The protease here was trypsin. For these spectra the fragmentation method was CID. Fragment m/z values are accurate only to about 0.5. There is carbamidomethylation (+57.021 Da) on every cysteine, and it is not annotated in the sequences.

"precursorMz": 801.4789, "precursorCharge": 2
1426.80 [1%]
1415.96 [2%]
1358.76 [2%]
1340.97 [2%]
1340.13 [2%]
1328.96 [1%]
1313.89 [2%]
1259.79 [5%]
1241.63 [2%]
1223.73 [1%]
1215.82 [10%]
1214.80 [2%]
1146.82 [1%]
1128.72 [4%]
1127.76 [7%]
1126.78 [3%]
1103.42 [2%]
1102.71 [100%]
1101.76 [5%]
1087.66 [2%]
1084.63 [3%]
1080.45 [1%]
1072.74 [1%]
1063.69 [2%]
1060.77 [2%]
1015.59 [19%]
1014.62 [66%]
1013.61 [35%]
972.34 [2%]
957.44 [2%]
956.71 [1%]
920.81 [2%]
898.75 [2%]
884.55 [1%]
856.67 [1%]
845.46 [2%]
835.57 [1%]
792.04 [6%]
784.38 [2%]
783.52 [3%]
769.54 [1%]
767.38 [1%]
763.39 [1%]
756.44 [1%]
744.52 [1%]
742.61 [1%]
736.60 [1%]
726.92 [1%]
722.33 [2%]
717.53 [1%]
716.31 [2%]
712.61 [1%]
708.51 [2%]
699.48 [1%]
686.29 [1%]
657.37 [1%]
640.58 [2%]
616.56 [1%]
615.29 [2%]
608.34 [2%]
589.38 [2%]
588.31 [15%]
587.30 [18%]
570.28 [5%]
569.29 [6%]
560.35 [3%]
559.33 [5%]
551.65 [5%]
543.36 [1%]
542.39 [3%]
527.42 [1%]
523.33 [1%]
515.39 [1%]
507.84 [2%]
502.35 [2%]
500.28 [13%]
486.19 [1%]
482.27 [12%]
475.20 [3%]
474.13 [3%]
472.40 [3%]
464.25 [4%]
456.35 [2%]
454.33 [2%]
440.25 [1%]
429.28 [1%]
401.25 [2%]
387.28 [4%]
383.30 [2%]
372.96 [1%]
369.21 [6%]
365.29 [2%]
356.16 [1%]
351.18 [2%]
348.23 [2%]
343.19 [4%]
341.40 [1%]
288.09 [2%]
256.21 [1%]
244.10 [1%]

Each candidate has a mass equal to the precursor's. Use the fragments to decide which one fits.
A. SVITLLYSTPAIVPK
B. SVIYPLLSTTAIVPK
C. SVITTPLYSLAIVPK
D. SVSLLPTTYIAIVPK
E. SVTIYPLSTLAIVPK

Answer: D
The b and y ion matches total 10 for A, 12 for B, 13 for C, 17 for D and 12 for E.

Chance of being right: 0.98
Explained peaks:
- 343.19: y3
- 1102.71: y10
- 1215.82: y11
- 1415.96: y13
- 708.51: y13^2
- 387.28: b4
- 500.28: b5
- 1259.79: b12
- 1358.76: b13
- 1084.63: y10-18
- 369.21: b4-18
- 482.27: b5-18
- 1241.63: b12-18
- 1340.97: b13-18
- 472.40: a5
- 569.29: a6